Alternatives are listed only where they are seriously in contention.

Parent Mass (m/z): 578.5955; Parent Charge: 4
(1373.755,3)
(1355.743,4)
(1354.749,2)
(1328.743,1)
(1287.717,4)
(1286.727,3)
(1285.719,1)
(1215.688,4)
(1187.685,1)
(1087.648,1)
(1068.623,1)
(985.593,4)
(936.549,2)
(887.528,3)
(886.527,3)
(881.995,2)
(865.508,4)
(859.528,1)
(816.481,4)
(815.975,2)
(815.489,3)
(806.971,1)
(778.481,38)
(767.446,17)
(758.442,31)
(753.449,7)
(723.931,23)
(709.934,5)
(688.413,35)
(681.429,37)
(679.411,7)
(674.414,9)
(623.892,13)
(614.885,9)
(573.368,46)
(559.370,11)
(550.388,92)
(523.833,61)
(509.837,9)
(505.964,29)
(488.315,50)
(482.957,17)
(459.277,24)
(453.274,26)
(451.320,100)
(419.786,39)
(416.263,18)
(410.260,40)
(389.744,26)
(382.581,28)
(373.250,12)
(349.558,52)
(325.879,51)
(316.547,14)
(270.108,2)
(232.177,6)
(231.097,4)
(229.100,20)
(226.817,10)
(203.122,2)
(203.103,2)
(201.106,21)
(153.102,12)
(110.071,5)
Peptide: [TMTpro]-TK[TMTpro]HAVTEASPMVK[TMTpro] (firm)
Elemental formula: C84[13C]21H178N20[15N]6O28S; Share of listed intensity explained: 78%; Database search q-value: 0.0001; Neutral mass: 2310.353 Da
Annotated peaks: H immonium 110.07; int(PM-CO) 201.11; int(TE-CO) 203.10; int(PM) 229.10; int(TE) 231.10; b3+++ 325.88; b4+++ 349.56; b5+++ 382.58; y4++ 389.74; b6+++ 416.26; b2++ 419.79; y1+ 451.32; b7+++ 459.28; b8+++ 482.96; b3++ 488.32; b4++ 523.83; y2+ 550.39; b5++ 573.37; b6-H2O++ 614.89; b6++ 623.89; b7-H2O++ 679.41; y3+ 681.43; b7++ 688.41; b8++ 723.93; b9-H2O++ 758.44; b9++ 767.45; y4+ 778.48; b10-H2O++ 806.97; b10++ 815.98; y5+ 865.51; y6+ 936.55

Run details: The enzyme used for digestion was trypsin. The measurements were made on Orbitrap Fusion Lumos.